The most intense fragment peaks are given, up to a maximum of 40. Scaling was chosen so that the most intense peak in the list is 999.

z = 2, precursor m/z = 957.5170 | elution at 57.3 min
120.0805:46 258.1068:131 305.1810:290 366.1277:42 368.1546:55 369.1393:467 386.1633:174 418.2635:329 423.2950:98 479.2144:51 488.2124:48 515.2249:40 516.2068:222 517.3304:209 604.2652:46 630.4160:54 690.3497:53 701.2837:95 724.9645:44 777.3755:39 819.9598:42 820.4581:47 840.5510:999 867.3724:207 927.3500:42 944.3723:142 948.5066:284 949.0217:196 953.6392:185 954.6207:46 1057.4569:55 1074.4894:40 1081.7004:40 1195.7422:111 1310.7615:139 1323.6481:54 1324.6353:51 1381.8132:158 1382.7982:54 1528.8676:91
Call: QEQFADNQIPLLVIGTK, confident
Molecular formula: C86H140N22O27; Precursor mass error: -3.3 ppm; Backbone bonds with an ion: 12 of 16; Taxon: Homo sapiens; Precursor neutral mass: 1913.019 Da; Stretches of unproven order: Q1-E2, P10-L11, G15-K17
Matched peaks:
Imm-F	120.0805
b2	258.1068
y3	305.1810
b3-H2O	368.1546
b3-NH3	369.1393
b3	386.1633
y4	418.2635
internal PLLV	423.2950
b4-H2O	515.2249
b4-NH3	516.2068
y5	517.3304
b5	604.2652
y6	630.4160
b6-H2O	701.2837
y15-H2O²⁺	819.9598
y15-NH3²⁺	820.4581
y8	840.5510
b8-NH3	944.3723
prec-H2O²⁺	948.5066
prec-NH3²⁺	949.0217
y9	953.6392
b9-NH3	1057.4569
b9	1074.4894
y10	1081.7004
y11	1195.7422
y12	1310.7615
y13	1381.8132
y14	1528.8676

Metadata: Biological source: Homo sapiens. Fragmentation mode: HCD.